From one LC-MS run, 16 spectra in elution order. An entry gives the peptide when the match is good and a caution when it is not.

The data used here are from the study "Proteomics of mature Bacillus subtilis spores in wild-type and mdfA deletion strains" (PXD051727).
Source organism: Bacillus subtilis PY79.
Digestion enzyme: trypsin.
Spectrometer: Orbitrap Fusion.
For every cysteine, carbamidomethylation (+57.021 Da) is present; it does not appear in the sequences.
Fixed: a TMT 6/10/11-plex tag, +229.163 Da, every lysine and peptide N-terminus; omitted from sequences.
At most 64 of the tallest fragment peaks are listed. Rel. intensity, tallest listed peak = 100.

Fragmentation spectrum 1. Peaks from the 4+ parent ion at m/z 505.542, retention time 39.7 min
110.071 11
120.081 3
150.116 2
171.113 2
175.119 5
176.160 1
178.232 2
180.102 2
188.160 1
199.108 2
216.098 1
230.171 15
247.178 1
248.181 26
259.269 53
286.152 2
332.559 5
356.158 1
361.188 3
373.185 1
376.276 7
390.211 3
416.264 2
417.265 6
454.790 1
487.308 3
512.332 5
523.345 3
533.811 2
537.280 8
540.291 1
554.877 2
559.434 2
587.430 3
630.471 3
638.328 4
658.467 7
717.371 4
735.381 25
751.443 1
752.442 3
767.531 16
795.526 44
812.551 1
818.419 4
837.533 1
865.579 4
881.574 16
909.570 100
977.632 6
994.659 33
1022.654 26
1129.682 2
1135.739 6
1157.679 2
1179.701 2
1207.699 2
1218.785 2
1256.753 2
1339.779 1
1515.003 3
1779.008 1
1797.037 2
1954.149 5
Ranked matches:
  KAHNILM(ox)PTFSQR isolated at M+2, probability 0.99
Residues the ladder does not order: S11-Q12
Assignments:
Imm-H	110.071
Imm-F	120.081
int(PT-CO)	171.113
y1	175.119
int(PT)	199.108
int(SQ)	216.098
intact tag	230.171
y2-NH3	286.152
y3-NH3	373.185
y3	390.211
y4	537.280
a1	559.434
b1	587.430
a2	630.471
y5	638.328
b2	658.467
y6-H2O	717.371
y6	735.381
a3	767.531
b3	795.526
y7-CH4SO	818.419
a4	881.574
b4	909.570
a5	994.659
b5	1022.654
b6	1135.739

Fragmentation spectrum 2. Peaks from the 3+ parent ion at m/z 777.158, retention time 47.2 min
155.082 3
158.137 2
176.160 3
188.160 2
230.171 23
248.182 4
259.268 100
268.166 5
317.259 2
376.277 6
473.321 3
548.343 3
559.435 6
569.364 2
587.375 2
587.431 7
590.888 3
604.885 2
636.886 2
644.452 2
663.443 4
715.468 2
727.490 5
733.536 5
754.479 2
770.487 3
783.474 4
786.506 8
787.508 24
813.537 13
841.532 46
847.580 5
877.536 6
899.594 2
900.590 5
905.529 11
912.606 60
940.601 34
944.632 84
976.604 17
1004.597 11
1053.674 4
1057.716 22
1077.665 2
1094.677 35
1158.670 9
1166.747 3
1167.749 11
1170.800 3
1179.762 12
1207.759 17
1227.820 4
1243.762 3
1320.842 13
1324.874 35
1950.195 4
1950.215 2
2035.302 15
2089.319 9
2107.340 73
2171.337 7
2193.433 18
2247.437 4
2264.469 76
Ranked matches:
  KGM(ox)NVPGILPNKK isolated at M+1, probability 0.99
Residues the ladder does not order: M3-N4
Assignments:
intact tag	230.171
int(PGI)	268.166
y1	376.277
a1	559.435
int(PNK)	569.364
b1	587.431
b2	644.452
b3-CH4SO	727.490
y2	733.536
b4-CH4SO	841.532
y3	847.580
a4	877.536
b4	905.529
b5-CH4SO	940.601
y4	944.632
a5	976.604
b5	1004.597
y5	1057.716
b7-CH4SO	1094.677
b7	1158.670
y6	1170.800
b8-CH4SO	1207.759
y7	1227.820
b9-CH4SO	1320.842
y8	1324.874

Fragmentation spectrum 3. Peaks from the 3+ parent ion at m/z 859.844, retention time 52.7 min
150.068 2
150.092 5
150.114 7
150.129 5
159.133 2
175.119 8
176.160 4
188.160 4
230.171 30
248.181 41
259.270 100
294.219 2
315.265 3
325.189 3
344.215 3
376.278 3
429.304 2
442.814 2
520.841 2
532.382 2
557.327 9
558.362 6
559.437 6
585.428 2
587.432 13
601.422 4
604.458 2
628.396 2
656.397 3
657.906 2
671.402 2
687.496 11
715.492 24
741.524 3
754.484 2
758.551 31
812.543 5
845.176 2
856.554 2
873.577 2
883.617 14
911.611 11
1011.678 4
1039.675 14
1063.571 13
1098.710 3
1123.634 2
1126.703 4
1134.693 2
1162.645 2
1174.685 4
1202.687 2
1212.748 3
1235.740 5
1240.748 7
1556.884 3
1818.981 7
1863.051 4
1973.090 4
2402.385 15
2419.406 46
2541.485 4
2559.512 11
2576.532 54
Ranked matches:
  KQPVQSNTTNFDILKR isolated at M+1, probability 0.99
Residues the ladder does not order: none
Assignments:
y1	175.119
intact tag	230.171
b1^2+	294.219
int(QPV)	325.189
y2	532.382
a1	559.437
b1	587.432
b8^2+	671.402
a2	687.496
b2	715.492
y4-NH3	741.524
y4	758.551
b3	812.543
y5-NH3	856.554
y5	873.577
a4	883.617
b4	911.611
a5	1011.678
b5	1039.675
a6	1098.710
b6	1126.703
y7	1134.693
a7	1212.748
y8	1235.740
b7	1240.748
b10	1556.884
b12	1818.981
y15-NH3	1973.090
b15	2402.385
parent	2576.532

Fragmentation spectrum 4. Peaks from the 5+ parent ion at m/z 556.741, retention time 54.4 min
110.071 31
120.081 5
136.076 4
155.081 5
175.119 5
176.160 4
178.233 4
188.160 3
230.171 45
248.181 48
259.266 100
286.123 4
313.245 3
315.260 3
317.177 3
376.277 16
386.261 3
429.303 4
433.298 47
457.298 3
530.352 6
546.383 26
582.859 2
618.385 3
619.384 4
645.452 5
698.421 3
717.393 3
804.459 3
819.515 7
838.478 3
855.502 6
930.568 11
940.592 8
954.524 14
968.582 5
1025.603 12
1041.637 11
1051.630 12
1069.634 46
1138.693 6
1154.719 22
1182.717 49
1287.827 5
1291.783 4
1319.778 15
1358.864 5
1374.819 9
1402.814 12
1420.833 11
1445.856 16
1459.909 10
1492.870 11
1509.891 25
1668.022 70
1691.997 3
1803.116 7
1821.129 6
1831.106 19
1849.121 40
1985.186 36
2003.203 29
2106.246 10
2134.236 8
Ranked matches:
  AANRVNITIHTAKPGMVIGK isolated at M+1, probability 0.99
Residues the ladder does not order: A1-N6, P14-G15
Assignments:
Imm-H	110.071
int(PG)	155.081
intact tag	230.171
int(PGM)	286.123
y1	376.277
int(AK)	429.303
y2	433.298
int(TAK)	530.352
y3	546.383
b9-H2O^2+	582.859
y4	645.452
b6-NH3	838.478
b6	855.502
y7	930.568
a7	940.592
b7	968.582
a8	1041.637
b8-H2O	1051.630
b8	1069.634
y17-NH3^2+	1138.693
a9	1154.719
b9	1182.717
y8	1287.827
a10	1291.783
b10	1319.778
y9	1358.864
b11-H2O	1402.814
b11	1420.833
y10	1459.909
a13	1821.129
b13-H2O	1831.106
b13	1849.121
b15-H2O	1985.186
b15	2003.203
a16	2106.246
b16	2134.236

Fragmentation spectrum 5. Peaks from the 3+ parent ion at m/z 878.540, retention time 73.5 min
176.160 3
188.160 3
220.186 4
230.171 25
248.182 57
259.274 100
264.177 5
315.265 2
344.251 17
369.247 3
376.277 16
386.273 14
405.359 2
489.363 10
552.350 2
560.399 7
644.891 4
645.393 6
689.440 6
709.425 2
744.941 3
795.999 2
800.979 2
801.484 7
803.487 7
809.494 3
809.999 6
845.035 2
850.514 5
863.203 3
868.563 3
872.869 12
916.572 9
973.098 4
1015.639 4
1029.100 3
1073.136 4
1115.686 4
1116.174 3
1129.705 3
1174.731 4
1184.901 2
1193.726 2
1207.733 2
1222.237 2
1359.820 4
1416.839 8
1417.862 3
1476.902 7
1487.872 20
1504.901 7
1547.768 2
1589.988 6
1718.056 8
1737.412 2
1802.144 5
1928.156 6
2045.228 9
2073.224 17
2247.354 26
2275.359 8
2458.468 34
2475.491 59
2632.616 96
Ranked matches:
  RPTIGRPIANAGALVLNEALK isolated at M+1, probability 0.90
Residues the ladder does not order: P2-A13
Assignments:
intact tag	230.171
y1	376.277
b1	386.273
y2	489.363
b8-NH3^2+	552.350
y3	560.399
b10-NH3^2+	644.891
b10-NH3^2+ M+1	645.393
y4	689.440
b14-NH3^2+	800.979
b14-NH3^2+ M+1	801.484
y5	803.487
b14^2+	809.494
b14^2+ M+1	809.999
b15-NH3^2+	850.514
y6	916.572
y7	1015.639
b9-NH3	1174.731
b11-NH3	1359.820
b12-NH3	1416.839
a13	1476.902
b13-NH3	1487.872
b13	1504.901
a18	2045.228
b18	2073.224
y20	2247.354
parent	2632.616

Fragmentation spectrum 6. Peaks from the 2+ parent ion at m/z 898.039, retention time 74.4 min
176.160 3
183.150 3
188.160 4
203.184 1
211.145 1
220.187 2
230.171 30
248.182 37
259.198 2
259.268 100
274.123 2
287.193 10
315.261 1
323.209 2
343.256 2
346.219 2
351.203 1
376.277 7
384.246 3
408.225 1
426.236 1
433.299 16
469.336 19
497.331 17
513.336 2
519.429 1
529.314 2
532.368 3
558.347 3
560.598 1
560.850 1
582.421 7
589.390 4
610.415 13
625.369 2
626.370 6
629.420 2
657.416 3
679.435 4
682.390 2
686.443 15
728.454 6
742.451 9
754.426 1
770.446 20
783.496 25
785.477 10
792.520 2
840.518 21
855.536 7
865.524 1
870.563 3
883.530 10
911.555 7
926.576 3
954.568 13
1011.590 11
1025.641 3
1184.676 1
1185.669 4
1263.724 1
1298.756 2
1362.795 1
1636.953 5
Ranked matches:
  GPILCLAGPPGVGK isolated at M+1, probability 0.99
Residues the ladder does not order: none
Assignments:
int(PI-CO)	183.150
int(PI)	211.145
intact tag	230.171
a1	259.198
int(LC)	274.123
b1	287.193
int(PPGV)	351.203
y1	376.277
b2	384.246
int(PPGVG)	408.225
y2	433.299
a3	469.336
b3	497.331
y3	532.368
a4	582.421
y4	589.390
b4	610.415
y5	686.443
a5	742.451
b5	770.446
y6	783.496
y7	840.518
a6	855.536
b6-H2O	865.524
b6	883.530
y8	911.555
a7	926.576
b7	954.568
b8	1011.590
y10	1184.676
y10 M+1	1185.669

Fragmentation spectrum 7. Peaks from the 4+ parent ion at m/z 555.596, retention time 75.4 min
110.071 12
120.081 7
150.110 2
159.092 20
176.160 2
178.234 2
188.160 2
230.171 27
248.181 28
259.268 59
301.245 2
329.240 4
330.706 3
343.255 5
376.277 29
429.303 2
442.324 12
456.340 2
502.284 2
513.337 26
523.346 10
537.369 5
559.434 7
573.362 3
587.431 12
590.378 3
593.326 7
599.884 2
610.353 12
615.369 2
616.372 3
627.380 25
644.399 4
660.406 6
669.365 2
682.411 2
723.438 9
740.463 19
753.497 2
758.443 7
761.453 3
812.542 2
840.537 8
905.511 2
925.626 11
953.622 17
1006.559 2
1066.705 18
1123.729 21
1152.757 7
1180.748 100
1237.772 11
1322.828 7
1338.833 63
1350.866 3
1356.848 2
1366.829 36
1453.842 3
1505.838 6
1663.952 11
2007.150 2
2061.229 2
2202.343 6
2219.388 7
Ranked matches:
  KPS(-h2o)SILGGWIINHK, probability 0.55
  KPSS(-h2o)ILGGWIINHK, probability 0.35
The fragments leave the site open.
Assignments for the first candidate:
Imm-H	110.071
Imm-W	159.092
intact tag	230.171
y1	376.277
y2	513.337
a1	559.434
b1	587.431
y3-NH3	610.353
b13^3+	615.369
y3	627.380
y4-NH3	723.438
y4	740.463
b3	753.497
a4	812.542
b4	840.537
a5	925.626
b5	953.622
b6	1066.705
b7	1123.729
a8	1152.757
b8	1180.748
a9	1338.833
b9	1366.829

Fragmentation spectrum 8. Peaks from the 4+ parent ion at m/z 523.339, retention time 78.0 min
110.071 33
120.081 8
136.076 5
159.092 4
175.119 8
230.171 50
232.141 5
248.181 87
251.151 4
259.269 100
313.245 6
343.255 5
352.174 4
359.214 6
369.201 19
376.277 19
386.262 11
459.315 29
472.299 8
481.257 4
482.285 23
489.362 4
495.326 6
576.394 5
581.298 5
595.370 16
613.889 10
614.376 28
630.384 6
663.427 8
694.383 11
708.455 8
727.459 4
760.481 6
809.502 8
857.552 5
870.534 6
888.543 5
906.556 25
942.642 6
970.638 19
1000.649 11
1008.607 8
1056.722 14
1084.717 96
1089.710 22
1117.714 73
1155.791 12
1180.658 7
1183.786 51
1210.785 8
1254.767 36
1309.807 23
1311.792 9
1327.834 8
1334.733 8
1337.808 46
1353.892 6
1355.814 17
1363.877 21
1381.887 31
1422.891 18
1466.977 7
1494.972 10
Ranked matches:
  ELAAIKVPTLILHGR isolated at M+1, probability 0.99
Residues the ladder does not order: none
Assignments:
Imm-H	110.071
y1	175.119
intact tag	230.171
y2	232.141
y3-NH3	352.174
b1	359.214
y3	369.201
b2	472.299
y4	482.285
y5	595.370
b4	614.376
y6	708.455
b5	727.459
y7	809.502
y14-NH3^2+	857.552
y8-H2O	888.543
y8	906.556
a6	1056.722
b6	1084.717
a7	1155.791
b7	1183.786
a9	1353.892
b9-H2O	1363.877
b9	1381.887
a10	1466.977
b10	1494.972

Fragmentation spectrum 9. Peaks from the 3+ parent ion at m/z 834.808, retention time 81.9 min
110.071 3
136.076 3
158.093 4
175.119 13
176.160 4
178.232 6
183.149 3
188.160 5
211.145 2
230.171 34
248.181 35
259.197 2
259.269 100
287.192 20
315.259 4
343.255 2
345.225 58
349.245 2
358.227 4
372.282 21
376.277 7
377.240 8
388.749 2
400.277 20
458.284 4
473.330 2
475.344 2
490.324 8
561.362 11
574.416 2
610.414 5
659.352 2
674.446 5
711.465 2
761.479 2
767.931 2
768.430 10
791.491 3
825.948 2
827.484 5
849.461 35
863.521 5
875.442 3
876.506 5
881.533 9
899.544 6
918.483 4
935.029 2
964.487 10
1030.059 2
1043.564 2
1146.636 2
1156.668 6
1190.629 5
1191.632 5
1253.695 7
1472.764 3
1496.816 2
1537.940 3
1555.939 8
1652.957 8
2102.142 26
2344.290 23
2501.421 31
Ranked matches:
  GIPLTTSIAALNRDTNLQAFR isolated at M+1, probability 0.90
Residues the ladder does not order: P3-L4, T6-S7, I8-R13, T15-F20
Assignments:
y1-NH3	158.093
y1	175.119
intact tag	230.171
a1	259.197
b1	287.192
a2	372.282
b2	400.277
b4	610.414
b5	711.465
y7	849.461
b7-H2O	881.533
b7	899.544
y8	964.487
y13-NH3	1472.764
b13	1537.940
b14	1652.957
y19	2102.142
parent	2501.421

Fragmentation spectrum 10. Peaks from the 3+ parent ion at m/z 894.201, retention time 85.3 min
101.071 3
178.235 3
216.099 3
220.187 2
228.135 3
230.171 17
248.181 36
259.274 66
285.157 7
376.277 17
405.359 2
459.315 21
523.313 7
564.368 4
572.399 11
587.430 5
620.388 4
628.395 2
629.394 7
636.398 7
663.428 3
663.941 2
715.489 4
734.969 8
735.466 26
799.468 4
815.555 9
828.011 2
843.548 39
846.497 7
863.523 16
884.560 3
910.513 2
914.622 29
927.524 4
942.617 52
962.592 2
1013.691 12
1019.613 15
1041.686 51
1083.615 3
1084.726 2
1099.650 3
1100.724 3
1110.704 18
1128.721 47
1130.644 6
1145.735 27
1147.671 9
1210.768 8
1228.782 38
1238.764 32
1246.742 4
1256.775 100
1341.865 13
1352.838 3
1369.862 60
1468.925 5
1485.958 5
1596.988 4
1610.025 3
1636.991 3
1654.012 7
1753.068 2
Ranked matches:
  KQQVVSQLVQGVQYLM(ox)K isolated at M+1, probability 0.99
Residues the ladder does not order: none
Assignments:
Imm-Q	101.071
int(SQ)	216.099
int(QV)	228.135
intact tag	230.171
int(VQG)	285.157
y1	376.277
y2-CH4SO	459.315
y2	523.313
y3-CH4SO	572.399
b1	587.430
y3	636.398
b2	715.489
b9^2+	734.969
y4-CH4SO	735.466
y4	799.468
a3	815.555
b3	843.548
y5-CH4SO	863.523
y14-NH3^2+	910.513
a4	914.622
y5	927.524
b4	942.617
y6-CH4SO	962.592
a5	1013.691
y7-CH4SO	1019.613
b5	1041.686
y7	1083.615
a6	1100.724
b6-H2O	1110.704
b6	1128.721
y8-CH4SO	1147.671
a7	1228.782
b7-H2O	1238.764
y9-CH4SO	1246.742
b7	1256.775
a8	1341.865
b8-NH3	1352.838
b8	1369.862
b9	1468.925
b10	1596.988
b11-NH3	1636.991
b11	1654.012
b12	1753.068

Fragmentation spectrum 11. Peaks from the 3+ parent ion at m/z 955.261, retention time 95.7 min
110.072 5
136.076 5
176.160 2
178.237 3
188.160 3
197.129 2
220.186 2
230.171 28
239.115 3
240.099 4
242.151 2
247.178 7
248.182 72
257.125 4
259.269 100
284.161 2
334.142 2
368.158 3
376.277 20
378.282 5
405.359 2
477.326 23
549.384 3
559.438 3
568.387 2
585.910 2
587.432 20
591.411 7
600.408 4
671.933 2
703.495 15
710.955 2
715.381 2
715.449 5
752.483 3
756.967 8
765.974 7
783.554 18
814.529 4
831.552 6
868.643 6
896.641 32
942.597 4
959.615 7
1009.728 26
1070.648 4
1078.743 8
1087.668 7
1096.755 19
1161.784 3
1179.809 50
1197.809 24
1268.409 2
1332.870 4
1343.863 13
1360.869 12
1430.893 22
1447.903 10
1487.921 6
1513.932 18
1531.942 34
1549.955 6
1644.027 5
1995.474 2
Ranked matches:
  KPVIISTYSTLLQQQILTK isolated at M+2, probability 0.99
Residues the ladder does not order: P2-V3, T10-L12
Assignments:
Imm-Y	136.076
int(PV)	197.129
intact tag	230.171
int(LQ)	242.151
int(QQ)	257.125
y1	376.277
y2	477.326
a1	559.438
b1	587.432
b8-H2O^2+	671.933
y4	703.495
b9-H2O^2+	715.449
b10-H2O^2+	765.974
b3	783.554
y5-NH3	814.529
y5	831.552
a4	868.643
b4	896.641
y6-NH3	942.597
y6	959.615
b5	1009.728
y7-NH3	1070.648
b6-H2O	1078.743
y7	1087.668
b6	1096.755
b7	1197.809
a8	1332.870
b8	1360.869
b9	1447.903
b11-H2O	1644.027

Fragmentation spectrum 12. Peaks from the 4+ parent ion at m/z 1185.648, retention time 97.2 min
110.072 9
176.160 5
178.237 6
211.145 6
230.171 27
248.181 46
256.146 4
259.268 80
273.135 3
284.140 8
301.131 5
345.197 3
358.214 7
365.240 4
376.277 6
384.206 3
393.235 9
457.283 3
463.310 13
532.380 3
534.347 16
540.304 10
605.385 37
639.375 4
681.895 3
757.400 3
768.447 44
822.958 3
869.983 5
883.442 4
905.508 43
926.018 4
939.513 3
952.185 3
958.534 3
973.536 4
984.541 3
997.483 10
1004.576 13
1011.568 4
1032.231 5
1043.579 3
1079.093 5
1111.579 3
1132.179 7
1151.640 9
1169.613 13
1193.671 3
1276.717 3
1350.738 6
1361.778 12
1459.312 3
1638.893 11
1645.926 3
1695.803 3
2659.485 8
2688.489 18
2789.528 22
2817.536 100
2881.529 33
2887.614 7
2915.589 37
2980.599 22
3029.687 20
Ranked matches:
  YFVEN(deam)DIKGTVINMSSVHEKIPWPLFVHYAASK isolated at M+2, probability 0.50
  YFVENDIKGTVIN(deam)MSSVHEKIPWPLFVHYAASK isolated at M+2, probability 0.30
  YFVENDIKGTVINMSSVHEKIPWPLFVHYAASK isolated at M+3, probability 0.10
The extra dalton could be deamidation or an isotope peak.
Assignments for the first candidate:
Imm-H	110.072
intact tag	230.171
int(PLF)	358.214
a1	365.240
y1	376.277
int(FVH)	384.206
b1	393.235
int(PLFV)	457.283
y2	463.310
y3	534.347
b2	540.304
y4	605.385
b3	639.375
int(PLFVHY)	757.400
y5	768.447
y12^2+	822.958
b5	883.442
y6	905.508
y7	1004.576
y8	1151.640
y10	1361.778
b20	2980.599

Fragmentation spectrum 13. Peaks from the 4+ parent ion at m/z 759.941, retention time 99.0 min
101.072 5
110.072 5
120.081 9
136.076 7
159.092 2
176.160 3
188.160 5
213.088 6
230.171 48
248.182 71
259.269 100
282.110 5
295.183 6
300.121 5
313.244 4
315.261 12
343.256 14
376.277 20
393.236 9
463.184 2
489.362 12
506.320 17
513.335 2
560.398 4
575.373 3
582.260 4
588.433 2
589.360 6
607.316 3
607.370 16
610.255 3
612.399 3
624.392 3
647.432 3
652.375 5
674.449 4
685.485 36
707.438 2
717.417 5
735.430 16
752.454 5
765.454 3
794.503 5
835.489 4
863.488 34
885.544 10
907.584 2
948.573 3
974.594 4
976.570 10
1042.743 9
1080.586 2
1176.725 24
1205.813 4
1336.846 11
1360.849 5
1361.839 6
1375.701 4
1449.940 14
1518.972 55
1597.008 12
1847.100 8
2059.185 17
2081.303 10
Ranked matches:
  YLTQQLPDSYFIMYKPVLK isolated at M+2, probability 0.99
Residues the ladder does not order: P7-D8, S9-Y10
Assignments:
Imm-Q	101.072
Imm-F	120.081
Imm-Y	136.076
intact tag	230.171
int(PDS-H2O)	282.110
int(PDS)	300.121
y1	376.277
b1	393.236
int(PDSY)	463.184
y2	489.362
b2	506.320
y3	588.433
b3-H2O	589.360
b3	607.370
int(PDSYF)	610.255
int(MYK)	652.375
y4	685.485
a4	707.438
b4-H2O	717.417
b4	735.430
int(IMYK)	765.454
a5	835.489
b5	863.488
a6	948.573
b6	976.570
y5	1042.743
y6	1205.813
y7	1336.846
y8	1449.940
y9	1597.008
y11	1847.100
y13	2059.185

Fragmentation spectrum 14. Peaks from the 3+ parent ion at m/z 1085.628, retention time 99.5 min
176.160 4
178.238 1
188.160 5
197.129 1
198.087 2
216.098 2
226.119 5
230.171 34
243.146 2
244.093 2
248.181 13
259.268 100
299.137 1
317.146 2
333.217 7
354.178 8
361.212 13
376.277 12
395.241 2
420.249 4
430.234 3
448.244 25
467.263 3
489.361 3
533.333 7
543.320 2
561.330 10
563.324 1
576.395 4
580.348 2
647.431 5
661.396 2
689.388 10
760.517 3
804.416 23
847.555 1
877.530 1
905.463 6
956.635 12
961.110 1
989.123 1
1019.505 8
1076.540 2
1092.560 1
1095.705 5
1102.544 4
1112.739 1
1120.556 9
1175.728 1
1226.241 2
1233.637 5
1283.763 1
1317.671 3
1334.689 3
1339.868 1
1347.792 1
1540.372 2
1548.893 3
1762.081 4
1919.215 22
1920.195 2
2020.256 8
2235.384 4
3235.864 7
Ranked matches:
  MSIQDTNTITPQQLINIRPVIASIK isolated at M+2, probability 0.95
Residues the ladder does not order: P11-Q12, Q13-I15, N16-I17, P19-V20
Assignments:
int(PV)	197.129
int(TN-H2O)	198.087
int(TN)	216.098
int(PQ)	226.119
intact tag	230.171
int(QD)	244.093
int(TNT-H2O)	299.137
int(TNT)	317.146
a1	333.217
int(PQQ)	354.178
b1	361.212
y1	376.277
a2	420.249
b2-H2O	430.234
b2	448.244
int(PQQL)	467.263
y2	489.361
a3	533.333
b3-H2O	543.320
b3	561.330
y3	576.395
int(PQQLI)	580.348
y4	647.431
a4	661.396
b4	689.388
y5	760.517
b5	804.416
y13^2+	847.555
b6	905.463
y7	956.635
b7	1019.505
a8	1092.560
y8-NH3	1095.705
b8-H2O	1102.544
y8	1112.739
b8	1120.556
b9	1233.637
b10-NH3	1317.671
b10	1334.689
y10	1339.868
y15	1919.215
y16	2020.256

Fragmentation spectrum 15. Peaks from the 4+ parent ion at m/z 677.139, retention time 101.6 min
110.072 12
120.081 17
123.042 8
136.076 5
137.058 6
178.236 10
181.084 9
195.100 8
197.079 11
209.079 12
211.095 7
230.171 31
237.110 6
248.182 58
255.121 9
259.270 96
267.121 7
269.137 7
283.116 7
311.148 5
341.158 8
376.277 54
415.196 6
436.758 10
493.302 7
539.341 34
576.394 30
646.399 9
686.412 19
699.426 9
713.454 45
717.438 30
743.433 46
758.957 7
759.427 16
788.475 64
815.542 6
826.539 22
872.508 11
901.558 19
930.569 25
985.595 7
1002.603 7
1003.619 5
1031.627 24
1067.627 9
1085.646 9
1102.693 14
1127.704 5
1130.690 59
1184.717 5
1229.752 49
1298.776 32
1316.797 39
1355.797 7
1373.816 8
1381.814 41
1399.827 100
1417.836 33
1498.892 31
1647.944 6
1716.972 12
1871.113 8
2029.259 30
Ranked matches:
  LKDDTVVSTVMSNLGFYK isolated at M+1, probability 0.98
Residues the ladder does not order: L1-D3, S12-L14
Assignments:
Imm-F	120.081
Imm-Y	136.076
intact tag	230.171
y1	376.277
y2	539.341
y3	686.412
y4	743.433
b10^2+	758.957
b3	815.542
b4	930.569
a5	1003.619
b5	1031.627
a6	1102.693
b6	1130.690
b7	1229.752
b8-H2O	1298.776
b8	1316.797
b9-H2O	1399.827
b9	1417.836
b10-H2O	1498.892
b11	1647.944
b12-H2O	1716.972

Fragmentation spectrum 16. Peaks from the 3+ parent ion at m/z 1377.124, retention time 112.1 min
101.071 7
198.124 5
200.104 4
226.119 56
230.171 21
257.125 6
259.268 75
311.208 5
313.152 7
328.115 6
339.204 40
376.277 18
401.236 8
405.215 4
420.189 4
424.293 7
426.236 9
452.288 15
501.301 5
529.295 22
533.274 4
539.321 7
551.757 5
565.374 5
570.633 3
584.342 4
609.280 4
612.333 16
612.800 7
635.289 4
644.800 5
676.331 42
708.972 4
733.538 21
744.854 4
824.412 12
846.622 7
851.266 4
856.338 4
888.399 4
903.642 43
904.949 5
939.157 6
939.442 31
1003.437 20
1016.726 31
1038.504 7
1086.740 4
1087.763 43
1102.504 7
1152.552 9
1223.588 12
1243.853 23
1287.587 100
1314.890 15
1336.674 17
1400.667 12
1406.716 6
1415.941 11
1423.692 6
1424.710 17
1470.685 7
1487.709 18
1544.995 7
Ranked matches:
  GNQM(ox)PDDVNALSPQIIIGAQYIQTAGVALGLKK isolated at M+2, probability 0.40
  GNQM(ox)PDDVNALSPQIIIGAQYIQTAGVALGIKK isolated at M+2, probability 0.40
  GNQM(ox)PDDVNALSPQIIIGAQYIQ(deam)TAGVALGLKK isolated at M+1, probability 0.05
Assignments for the first candidate:
Imm-Q	101.071
int(PQ-CO)	198.124
int(AQ)	200.104
int(PQ)	226.119
intact tag	230.171
int(GAQ)	257.125
int(SPQ)	313.152
int(PDD)	328.115
int(PQI)	339.204
y1	376.277
b2	401.236
int(QYI)	405.215
int(GAQY)	420.189
int(LSPQ)	426.236
int(PQII)	452.288
a3	501.301
b3	529.295
int(QYIQ)	533.274
int(PQIII)	565.374
b4-CH4SO	612.333
b4	676.331
y2	733.538
b6-CH4SO	824.412
y3	846.622
y4	903.642
b7-CH4SO	939.442
b7	1003.437
y5	1016.726
b8-CH4SO	1038.504
y6	1087.763
b8	1102.504
b9-CH4SO	1152.552
b10-CH4SO	1223.588
y8	1243.853
b10	1287.587
y9	1314.890
b11-CH4SO	1336.674
b11	1400.667
y10	1415.941
b12-NH3	1470.685
b12	1487.709